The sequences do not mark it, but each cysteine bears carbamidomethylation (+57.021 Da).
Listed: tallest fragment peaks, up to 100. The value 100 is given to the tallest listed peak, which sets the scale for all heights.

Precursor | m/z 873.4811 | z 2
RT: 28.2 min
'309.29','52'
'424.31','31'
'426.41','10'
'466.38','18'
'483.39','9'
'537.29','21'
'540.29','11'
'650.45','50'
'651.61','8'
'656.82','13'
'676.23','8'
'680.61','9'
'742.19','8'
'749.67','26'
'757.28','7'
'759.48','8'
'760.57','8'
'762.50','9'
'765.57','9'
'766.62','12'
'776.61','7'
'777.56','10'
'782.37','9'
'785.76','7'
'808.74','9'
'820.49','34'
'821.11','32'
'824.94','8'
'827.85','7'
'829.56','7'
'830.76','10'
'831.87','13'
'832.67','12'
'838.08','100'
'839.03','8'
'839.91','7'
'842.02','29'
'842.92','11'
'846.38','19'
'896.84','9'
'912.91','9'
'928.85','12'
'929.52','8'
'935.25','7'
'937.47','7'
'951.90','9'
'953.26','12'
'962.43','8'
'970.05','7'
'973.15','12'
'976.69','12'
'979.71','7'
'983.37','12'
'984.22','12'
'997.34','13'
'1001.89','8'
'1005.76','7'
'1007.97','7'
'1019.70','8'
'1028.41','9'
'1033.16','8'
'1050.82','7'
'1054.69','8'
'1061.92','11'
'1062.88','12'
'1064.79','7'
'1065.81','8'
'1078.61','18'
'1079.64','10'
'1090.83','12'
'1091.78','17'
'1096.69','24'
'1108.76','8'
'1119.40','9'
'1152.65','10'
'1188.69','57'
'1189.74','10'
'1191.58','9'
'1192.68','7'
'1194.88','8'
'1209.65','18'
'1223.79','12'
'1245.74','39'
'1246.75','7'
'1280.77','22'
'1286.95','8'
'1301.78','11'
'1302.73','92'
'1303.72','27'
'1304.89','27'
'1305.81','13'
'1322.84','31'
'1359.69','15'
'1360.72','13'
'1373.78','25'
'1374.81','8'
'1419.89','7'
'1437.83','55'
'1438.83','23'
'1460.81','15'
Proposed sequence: TLASAGGPDNLVLLDPGK[Label:13C(6)15N(2)]
P(correct): 0.99
Chemical formula: C70[13C]6H128N18[15N]2O26
Calculated monoisotopic mass: 1744.9451 Da
Matched intensity: 45%
Bonds covered: 13 of 17
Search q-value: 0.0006
Source protein: Alpha-adducin (Add1, Q9QYC0)
Residues: 331-348
Measured neutral mass: 1744.948 Da
Order not fixed by the main ion series: T1-L2, N10-L11, P16-K18
Ion assignments: 309.29 is y3, 424.31 is y4, 483.39 is b6-H2O, 537.29 is y5, 540.29 is b7-H2O, 650.45 is y6, 651.61 is y6 13C, 749.67 is y7, 766.62 is y16^2+, 976.69 is y9, 1078.61 is b12-H2O, 1079.64 is b12-H2O 13C, 1091.78 is y10, 1096.69 is b12, 1188.69 is y11, 1189.74 is y11 13C, 1209.65 is b13, 1245.74 is y12, 1246.75 is y12 13C, 1302.73 is y13, 1303.72 is y13 13C, 1322.84 is b14, 1373.78 is y14, 1374.81 is y14 13C, 1419.89 is b15-H2O, 1437.83 is b15, 1438.83 is b15 13C, 1460.81 is y15

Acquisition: The specimen is from Mus musculus. Digestion protease: trypsin. Measured on LTQ Orbitrap Velos (CID). Fragments were measured at unit resolution, so match them within 0.5 m/z.